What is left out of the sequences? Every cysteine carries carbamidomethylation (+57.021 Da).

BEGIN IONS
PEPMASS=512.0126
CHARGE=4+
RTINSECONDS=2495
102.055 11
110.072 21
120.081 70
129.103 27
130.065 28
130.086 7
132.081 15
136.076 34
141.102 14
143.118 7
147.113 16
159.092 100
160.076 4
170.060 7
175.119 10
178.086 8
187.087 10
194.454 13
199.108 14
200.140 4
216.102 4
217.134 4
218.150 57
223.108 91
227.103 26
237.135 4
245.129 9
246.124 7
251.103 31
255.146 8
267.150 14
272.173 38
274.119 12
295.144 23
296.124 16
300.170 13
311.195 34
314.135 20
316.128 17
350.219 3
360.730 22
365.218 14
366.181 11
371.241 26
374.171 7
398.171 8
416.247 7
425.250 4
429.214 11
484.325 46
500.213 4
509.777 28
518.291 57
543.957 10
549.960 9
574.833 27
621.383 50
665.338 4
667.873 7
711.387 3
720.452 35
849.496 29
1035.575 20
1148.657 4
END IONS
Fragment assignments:
175.119 y1 +R
272.173 y2 +P
371.241 y3 +V
484.325 y4 +L
621.383 y5 +H
311.195 y5^2
720.452 y6 +V
360.730 y6^2
849.496 y7 +E
425.250 y7^2
1035.575 y8 +W
518.291 y8^2
1148.657 y9 +L
574.833 y9^2
667.873 y10^2 +W
711.387 y11^2 +S
549.960 y13^3 +PE
251.103 b2 +SY
398.171 b3 +F
255.146 y2-NH3
416.247 y7-H2O^2
509.777 y8-NH3^2
223.108 a2
199.108 internal PE-CO
217.134 internal FP-CO
227.103 internal PE
237.135 internal VH
245.129 internal FP
246.124 internal SW-CO
274.119 internal SW
296.124 internal PES-H2O
300.170 internal WL
314.135 internal PES
316.128 internal WE
350.219 internal VHL
374.171 internal FPE
429.214 internal LWE
500.213 internal PESW
102.055 imm(E)
110.072 imm(H)
120.081 imm(F)
136.076 imm(Y)
159.092 imm(W)
Proposed peptides: {"SYFPESWLWEVHLVPR": "99%"}
PTMs: none; Molecular formula: C100H137N23O24; Share of listed intensity explained: 77%; Bond coverage: 13 of 15; Protein match: Complement C5 (C5, P01031); Position in protein: 767-782; Species: Homo sapiens; Stretches of unproven order: S1-Y2, P4-E5

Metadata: Species: Homo sapiens. Experimental condition: material: blood plasma; clinical group: obesity; extract: undepleted plasma digest. The digesting enzyme was trypsin. Precursors were fragmented using HCD.